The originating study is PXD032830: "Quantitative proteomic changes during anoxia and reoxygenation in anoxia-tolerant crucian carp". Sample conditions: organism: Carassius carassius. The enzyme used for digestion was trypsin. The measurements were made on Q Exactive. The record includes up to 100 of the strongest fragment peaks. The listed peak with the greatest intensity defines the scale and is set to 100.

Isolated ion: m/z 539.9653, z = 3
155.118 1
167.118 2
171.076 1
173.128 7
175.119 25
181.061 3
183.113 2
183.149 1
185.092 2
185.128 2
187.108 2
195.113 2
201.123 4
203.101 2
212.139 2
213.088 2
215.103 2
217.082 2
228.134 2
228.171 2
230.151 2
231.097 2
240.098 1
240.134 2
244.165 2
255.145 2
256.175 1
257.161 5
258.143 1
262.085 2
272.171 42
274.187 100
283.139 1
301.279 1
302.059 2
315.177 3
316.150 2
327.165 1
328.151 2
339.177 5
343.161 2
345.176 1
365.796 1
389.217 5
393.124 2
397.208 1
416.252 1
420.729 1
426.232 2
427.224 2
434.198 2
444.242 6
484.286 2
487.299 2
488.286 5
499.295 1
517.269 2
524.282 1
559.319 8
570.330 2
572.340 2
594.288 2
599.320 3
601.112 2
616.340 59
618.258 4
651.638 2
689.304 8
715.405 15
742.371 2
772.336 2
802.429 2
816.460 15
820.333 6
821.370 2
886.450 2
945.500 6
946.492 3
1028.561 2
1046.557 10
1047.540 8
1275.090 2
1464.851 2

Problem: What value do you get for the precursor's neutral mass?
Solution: A neutral mass of 1616.874 Da follows from (m/z − 1.00728) × 3.

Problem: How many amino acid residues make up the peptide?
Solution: A total of 15 residues.

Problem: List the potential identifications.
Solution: KTDVKTETVGAVDVR
P(correct): 0.99
Other candidates: none

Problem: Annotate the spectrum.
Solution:
ion	m/z
y1+	175.119
y2+	274.187
y3+	389.217
y3++	195.113
y4+	488.286
y5+	559.319
y6+	616.340
y7+	715.405
y8+	816.460
y9+	945.500
y10+	1046.557
b2+	230.151
b3+	345.176
b4+	444.242
b5+	572.340
b7+	802.429
y2-H2O+	256.175
y2-NH3+	257.161
y6-NH3+	599.320
b2-H2O+	212.139
b3-H2O+	327.165
b3-NH3+	328.151
b4-H2O+	426.232
b4-NH3+	427.224
b8-NH3+	886.450
a4+	416.252
int. TV-CO	173.128
int. TV-H2O	183.113
int. DV-CO	187.108
int. TV	201.123
int. TE-CO	203.101
int. TE-H2O	213.088
int. DV	215.103
int. TD	217.082
int. VGA	228.134
int. VK	228.171
int. TE	231.097
int. TVG-H2O	240.134
int. TVG	258.143
int. TDV	316.150
int. GAVD	343.161